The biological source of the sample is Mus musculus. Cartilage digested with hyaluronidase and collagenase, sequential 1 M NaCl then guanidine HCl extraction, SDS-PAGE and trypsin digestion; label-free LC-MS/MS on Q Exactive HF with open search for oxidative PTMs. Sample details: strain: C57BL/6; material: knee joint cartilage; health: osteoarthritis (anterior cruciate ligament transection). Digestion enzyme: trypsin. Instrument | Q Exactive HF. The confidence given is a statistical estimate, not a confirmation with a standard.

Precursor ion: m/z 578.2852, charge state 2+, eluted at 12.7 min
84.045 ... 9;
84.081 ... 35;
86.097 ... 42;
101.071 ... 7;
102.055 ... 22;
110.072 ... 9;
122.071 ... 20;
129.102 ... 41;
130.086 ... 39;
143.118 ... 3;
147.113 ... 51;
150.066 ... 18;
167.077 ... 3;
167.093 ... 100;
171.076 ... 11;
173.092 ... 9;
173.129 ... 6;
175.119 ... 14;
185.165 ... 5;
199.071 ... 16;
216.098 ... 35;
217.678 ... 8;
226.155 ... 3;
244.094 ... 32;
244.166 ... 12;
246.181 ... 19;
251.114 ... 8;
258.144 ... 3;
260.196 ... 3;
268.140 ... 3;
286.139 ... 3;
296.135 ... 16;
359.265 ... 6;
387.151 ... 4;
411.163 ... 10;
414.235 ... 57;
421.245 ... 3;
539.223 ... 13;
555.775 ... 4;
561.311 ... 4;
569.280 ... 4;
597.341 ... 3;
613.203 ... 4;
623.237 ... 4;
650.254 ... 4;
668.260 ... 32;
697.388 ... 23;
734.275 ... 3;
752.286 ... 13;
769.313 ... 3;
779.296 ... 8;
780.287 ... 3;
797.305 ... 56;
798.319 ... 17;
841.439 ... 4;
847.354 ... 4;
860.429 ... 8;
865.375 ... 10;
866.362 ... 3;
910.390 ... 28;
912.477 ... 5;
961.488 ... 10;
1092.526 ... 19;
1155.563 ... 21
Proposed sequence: (+57.02)-HTDQEELVK - 70%; H(+57.02)TDQEELVK - 15%
Taxon: Mus musculus
Fragment annotation, assuming the first:
* 84.045 = imm E-H2O
* 84.081 = imm K-NH3
* 86.097 = imm L/I
* 101.071 = imm Q
* 102.055 = imm E
* 110.072 = imm H
* 129.102 = y1-H2O
* 130.086 = y1-NH3
* 147.113 = y1
* 167.093 = a1
* 216.098 = internal DQ-CO
* 244.094 = internal DQ
* 246.181 = y2
* 268.140 = a2
* 296.135 = b2
* 359.265 = y3
* 387.151 = internal QEE
* 411.163 = b3
* 539.223 = b4
* 569.280 = precursor-H2O++
* 650.254 = b5-H2O
* 668.260 = b5
* 769.313 = a6
* 779.296 = b6-H2O
* 780.287 = b6-NH3
* 797.305 = b6
* 860.429 = y7
* 910.390 = b7
* 961.488 = y8
* 1155.563 = precursor